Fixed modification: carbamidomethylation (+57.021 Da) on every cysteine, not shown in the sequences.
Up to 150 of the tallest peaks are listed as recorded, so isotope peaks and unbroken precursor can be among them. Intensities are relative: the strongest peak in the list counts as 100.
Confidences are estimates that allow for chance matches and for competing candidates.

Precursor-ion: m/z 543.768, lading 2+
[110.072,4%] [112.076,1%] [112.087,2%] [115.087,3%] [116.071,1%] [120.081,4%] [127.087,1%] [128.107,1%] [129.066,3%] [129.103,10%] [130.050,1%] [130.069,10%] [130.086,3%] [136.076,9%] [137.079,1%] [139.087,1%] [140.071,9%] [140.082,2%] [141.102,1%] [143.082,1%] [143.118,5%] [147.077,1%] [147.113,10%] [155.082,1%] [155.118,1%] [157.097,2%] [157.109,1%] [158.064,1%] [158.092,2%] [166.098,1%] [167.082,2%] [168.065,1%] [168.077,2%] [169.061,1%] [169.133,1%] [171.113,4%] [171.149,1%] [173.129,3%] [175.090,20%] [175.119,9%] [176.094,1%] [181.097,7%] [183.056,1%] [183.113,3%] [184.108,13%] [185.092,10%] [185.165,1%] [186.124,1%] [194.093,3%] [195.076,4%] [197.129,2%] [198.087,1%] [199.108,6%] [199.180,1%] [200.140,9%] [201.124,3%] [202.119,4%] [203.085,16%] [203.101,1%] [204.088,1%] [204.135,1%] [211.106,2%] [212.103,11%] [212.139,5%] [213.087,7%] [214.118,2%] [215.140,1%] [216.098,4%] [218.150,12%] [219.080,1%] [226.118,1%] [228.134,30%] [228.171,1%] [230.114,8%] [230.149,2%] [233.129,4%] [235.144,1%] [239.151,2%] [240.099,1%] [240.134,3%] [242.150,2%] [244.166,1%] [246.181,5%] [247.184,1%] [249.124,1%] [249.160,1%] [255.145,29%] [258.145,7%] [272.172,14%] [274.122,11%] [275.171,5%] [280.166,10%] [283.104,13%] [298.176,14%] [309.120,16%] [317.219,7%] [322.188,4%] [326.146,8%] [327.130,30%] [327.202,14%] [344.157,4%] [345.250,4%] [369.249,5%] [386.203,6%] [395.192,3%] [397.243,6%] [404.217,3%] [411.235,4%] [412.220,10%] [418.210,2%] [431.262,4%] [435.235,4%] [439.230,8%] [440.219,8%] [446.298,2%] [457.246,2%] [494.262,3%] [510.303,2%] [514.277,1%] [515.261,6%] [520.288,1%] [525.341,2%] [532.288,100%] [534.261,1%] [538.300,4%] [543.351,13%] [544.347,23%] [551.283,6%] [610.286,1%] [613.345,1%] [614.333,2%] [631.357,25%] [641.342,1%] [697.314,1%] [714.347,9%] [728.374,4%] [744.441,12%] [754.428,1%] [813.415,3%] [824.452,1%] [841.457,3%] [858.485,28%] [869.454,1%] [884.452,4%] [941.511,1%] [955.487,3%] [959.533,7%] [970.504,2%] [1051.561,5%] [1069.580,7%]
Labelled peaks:
* 120.08 = imm. F
* 129.10 = y1-H2O
* 130.09 = y1-NH3
* 136.08 = imm. Y
* 137.08 = imm. Y iso1
* 147.11 = y1
* 175.09 = a2
* 176.09 = a2 iso1
* 203.09 = b2
* 204.09 = b2 iso1
* 258.15 = y2-NH3
* 274.12 = b3
* 275.17 = y2
* 386.20 = y3-H2O
* 404.22 = y3
* 534.26 = y4-NH3
* 551.28 = y4
* 697.31 = y5-NH3
* 714.35 = y5
* 813.42 = y6
* 884.45 = y7
* 955.49 = y8
Peptide call: MAAVYFEQK
Confidence: near certain
Modified residues: none | Explained intensity: 16% | Bond coverage: 8 of 8 | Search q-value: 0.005 | Neutral mass: 1085.521 Da

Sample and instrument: Species listed for the study: Spodoptera frugiperda and Trichoplusia ni. Sample details: strain: Sf21; material: cells; extract: tryptic peptides, high pH reversed-phase prefractionated; method: MaxQuant Andromeda peak list, HCD FTMS. Digestion protease: trypsin. Peaks come from MaxQuant's processed lists, in which most multiply charged fragments are given as 1+.